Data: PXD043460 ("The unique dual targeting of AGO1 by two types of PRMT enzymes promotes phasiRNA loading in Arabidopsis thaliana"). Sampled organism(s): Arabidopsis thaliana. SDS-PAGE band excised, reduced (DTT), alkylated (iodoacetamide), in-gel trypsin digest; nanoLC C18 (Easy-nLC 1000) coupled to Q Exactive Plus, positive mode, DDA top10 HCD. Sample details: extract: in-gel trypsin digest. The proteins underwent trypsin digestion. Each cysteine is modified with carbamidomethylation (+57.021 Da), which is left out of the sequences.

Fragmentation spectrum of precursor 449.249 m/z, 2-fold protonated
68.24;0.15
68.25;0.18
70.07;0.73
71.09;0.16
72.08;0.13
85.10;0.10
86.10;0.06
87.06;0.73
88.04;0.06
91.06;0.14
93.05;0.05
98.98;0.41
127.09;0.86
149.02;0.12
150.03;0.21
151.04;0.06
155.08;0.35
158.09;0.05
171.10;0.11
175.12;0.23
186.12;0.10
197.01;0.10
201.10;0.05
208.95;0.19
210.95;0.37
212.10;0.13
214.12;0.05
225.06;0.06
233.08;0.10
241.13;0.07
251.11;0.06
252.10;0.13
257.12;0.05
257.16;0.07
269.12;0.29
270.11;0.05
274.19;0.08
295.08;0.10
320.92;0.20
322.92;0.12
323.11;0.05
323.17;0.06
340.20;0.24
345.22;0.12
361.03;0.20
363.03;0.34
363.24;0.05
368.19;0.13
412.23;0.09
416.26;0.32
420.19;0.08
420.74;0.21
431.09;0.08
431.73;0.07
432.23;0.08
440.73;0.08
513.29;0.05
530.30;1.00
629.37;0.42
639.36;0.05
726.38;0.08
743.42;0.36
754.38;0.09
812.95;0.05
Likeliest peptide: GPNVNAAVR, probability 99%
Calculated mass: 896.4828 Da
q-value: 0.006
Measured neutral mass: 896.483 Da
Residues whose order the peaks leave open: none
Fragment annotation: 530.30 is y5, 127.09 is a2, 70.07 is immonium P, 87.06 is immonium N, 629.37 is y6, 743.42 is y7, 155.08 is b2, 416.26 is y4, 269.12 is b3, 340.20 is a4, 175.12 is y1, 420.74 is y8++, 72.08 is immonium V, 212.10 is int(PN), 252.10 is b3-NH3, 368.19 is b4, 345.22 is y3, 186.12 is int(NV-CO), 412.23 is y8-NH3++, 726.38 is y7-NH3, 440.73 is prec-NH3++, 274.19 is y2, 257.16 is y2-NH3, 241.13 is a3, 251.11 is b3-H2O, 158.09 is y1-NH3, 257.12 is int(NAA), 214.12 is int(NV)